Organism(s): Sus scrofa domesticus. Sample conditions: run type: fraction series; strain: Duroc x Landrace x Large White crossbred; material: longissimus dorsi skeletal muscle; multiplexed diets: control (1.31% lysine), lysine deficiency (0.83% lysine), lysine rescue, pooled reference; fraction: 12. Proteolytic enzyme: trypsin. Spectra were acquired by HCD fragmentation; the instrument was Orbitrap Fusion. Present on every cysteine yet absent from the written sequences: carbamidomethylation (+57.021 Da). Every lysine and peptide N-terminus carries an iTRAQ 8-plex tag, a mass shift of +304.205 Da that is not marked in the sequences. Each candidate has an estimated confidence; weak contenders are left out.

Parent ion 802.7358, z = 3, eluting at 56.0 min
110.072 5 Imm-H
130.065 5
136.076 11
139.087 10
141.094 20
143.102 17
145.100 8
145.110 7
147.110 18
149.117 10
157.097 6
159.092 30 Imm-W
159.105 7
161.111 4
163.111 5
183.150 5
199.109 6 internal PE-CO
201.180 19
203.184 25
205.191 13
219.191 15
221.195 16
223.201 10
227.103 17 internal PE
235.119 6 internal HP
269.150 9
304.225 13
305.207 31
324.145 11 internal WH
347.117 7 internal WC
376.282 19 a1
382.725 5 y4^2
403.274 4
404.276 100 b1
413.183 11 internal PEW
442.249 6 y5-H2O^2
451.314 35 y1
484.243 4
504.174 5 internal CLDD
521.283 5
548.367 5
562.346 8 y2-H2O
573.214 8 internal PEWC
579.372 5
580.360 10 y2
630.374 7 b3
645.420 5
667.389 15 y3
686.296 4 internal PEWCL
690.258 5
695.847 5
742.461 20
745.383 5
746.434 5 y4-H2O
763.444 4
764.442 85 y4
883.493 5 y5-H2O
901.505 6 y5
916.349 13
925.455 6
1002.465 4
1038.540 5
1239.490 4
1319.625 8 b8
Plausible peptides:
- VPEWCLDDWHPSEK (very high, 99%)
Elemental formula: C95[13C]14H160N26[15N]2O31S
Precursor mass error: -3.3 ppm
Intensity explained: 53%
Order taken from the database: P2-E3, W4-D8